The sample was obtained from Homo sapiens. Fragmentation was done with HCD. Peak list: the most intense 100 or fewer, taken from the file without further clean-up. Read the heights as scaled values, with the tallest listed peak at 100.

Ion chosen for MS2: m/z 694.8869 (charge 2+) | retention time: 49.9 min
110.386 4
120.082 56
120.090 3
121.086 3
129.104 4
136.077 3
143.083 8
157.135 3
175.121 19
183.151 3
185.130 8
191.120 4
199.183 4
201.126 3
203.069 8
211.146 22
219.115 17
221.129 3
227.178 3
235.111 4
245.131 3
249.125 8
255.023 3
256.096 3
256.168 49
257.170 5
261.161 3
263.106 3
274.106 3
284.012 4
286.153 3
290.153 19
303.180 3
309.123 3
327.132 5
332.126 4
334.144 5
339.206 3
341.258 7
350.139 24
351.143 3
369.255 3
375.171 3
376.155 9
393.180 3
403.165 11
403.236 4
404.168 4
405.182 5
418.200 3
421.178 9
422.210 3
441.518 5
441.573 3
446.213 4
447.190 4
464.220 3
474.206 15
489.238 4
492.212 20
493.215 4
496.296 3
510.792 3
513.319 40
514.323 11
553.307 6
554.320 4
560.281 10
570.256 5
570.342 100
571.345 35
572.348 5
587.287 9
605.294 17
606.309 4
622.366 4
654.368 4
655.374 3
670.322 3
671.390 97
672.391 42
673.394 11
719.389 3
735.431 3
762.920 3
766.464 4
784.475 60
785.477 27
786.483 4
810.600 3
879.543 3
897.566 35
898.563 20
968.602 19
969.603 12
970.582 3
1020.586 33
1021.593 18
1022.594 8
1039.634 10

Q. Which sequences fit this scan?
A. SDFAALLTGPLQR
ID confidence: 0.99
Alternatives: none

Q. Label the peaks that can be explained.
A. imm(F) 120.082, imm(F) iso1 121.086, int AA 143.083, int AL-CO 157.135, y1 175.121, int PL-CO 183.151, int AL 185.130, int FA-CO 191.120, int LL-CO 199.183, b2 203.069, int PL 211.146, int FA 219.115, int LL 227.178, int DF-CO 235.111, int AAL 256.168, int AAL iso1 257.170, int DF 263.106, y2-NH3 286.153, int FAA 290.153, y2 303.180, b3-H2O 332.126, int DFA 334.144, int PLQ 339.206, b3 350.139, b3 iso1 351.143, int AALL 369.255, a4 393.180, b4-H2O 403.165, int FAAL 403.236, b4-H2O iso1 404.168, int DFAA 405.182, b4 421.178, a5 464.220, b5-H2O 474.206, b5 492.212, b5 iso1 493.215, y4-NH3 496.296, y4 513.319, y4 iso1 514.323, y5-NH3 553.307, y5 570.342, y5 iso1 571.345, y5 iso2 572.348, b6-H2O 587.287, b6 605.294, y6-NH3 654.368, y6-NH3 iso1 655.374, y6 671.390, y6 iso1 672.391, y6 iso2 673.394, y7-H2O 766.464, y7 784.475, y7 iso1 785.477, y7 iso2 786.483, y8-H2O 879.543, y8 897.566, y8 iso1 898.563, y9 968.602, y9 iso1 969.603, y10 1039.634

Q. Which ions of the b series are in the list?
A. b2, b3, b4, b5 and b6.

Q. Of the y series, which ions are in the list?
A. y1, y2, y4, y5, y6, y7, y8, y9 and y10.

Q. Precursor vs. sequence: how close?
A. Theory gives m/z 694.8803; the error is then +9.6 ppm.